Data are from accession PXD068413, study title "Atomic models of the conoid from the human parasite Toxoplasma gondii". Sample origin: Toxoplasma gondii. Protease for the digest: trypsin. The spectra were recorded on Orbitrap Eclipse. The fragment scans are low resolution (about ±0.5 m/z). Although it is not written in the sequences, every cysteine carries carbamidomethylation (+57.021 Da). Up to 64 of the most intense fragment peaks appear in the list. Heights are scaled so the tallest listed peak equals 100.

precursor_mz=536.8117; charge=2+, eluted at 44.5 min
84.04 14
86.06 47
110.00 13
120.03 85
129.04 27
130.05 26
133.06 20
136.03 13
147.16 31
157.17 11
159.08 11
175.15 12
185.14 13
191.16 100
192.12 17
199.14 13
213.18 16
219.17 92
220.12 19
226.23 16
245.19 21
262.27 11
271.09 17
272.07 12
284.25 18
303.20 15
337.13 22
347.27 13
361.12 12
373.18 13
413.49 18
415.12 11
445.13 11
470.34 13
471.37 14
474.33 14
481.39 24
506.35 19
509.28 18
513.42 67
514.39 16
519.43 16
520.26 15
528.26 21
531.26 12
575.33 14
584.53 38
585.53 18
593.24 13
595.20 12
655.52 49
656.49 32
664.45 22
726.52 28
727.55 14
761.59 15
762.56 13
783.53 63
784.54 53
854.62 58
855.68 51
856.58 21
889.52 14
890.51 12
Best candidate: AFAGAAAPLGVK
Est. probability: 0.99
Competing matches: none in contention
Formula: C50H81N13O13; Calculated mass: 1071.6077 Da; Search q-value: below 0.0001; Protein match: Uncharacterized protein (TGME49_260180, A0A125YTD8); Position in protein: 2-13; Species: Toxoplasma gondii; Neutral mass: 1071.609 Da
Matched peaks: 86.06 = immonium L/I, 120.03 = immonium F, 147.16 = y1, 191.16 = a2, 219.17 = b2, 262.27 = a3, 303.20 = y3, 347.27 = b4, 471.37 = b6-H2O, 513.42 = y5, 514.39 = y5 iso1, 584.53 = y6, 585.53 = y6 iso1, 655.52 = y7, 726.52 = y8, 727.55 = y8 iso1, 783.53 = y9, 854.62 = y10